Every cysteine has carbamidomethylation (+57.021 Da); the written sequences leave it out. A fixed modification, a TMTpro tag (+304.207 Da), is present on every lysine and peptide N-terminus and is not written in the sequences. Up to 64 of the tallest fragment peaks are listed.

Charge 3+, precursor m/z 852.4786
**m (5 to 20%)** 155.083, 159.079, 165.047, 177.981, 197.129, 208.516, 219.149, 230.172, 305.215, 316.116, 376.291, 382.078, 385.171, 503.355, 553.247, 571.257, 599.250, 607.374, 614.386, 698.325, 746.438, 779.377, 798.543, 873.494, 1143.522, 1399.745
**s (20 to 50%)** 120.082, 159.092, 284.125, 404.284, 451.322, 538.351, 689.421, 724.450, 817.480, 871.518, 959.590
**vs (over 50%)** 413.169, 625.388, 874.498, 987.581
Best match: VVADGAGLPGEEWVFVSSK [very strong, 99%]
Modifications: only the fixed ones
Mass error: +8.3 ppm
Share of listed intensity explained: 83%
Bond coverage: 13 of 18
From protein: GDP-L-fucose synthase (Gfus, P23591)
Location: 26-44
Order taken from the database: A3-D4, P9-E12, W13-V14
Explained peaks: {"987.581": "b(8)", "874.498": "b(7)", "625.388": "y(3)", "413.169": "int. PGEE", "451.322": "y(1)", "871.518": "y(5)", "159.092": "imm. W", "284.125": "int. PGE", "959.590": "a(8)", "724.450": "y(4)", "538.351": "y(2)", "817.480": "b(6)", "689.421": "b(4)", "404.284": "b(1)", "120.082": "imm. F", "746.438": "b(5)", "503.355": "b(2)", "599.250": "int. PGEEW", "155.083": "int. PG", "305.215": "tag ion", "1399.745": "b(12)", "607.374": "y(3)-H2O", "316.116": "int. GEE", "376.291": "a(1)"}

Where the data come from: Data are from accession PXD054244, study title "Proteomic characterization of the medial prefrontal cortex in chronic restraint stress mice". The origin of the sample is Mus musculus. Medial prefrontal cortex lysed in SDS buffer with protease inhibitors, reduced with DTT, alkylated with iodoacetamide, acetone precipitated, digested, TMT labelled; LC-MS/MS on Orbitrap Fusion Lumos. Digestion of the proteins employed trypsin. The spectra were recorded on Orbitrap Fusion Lumos.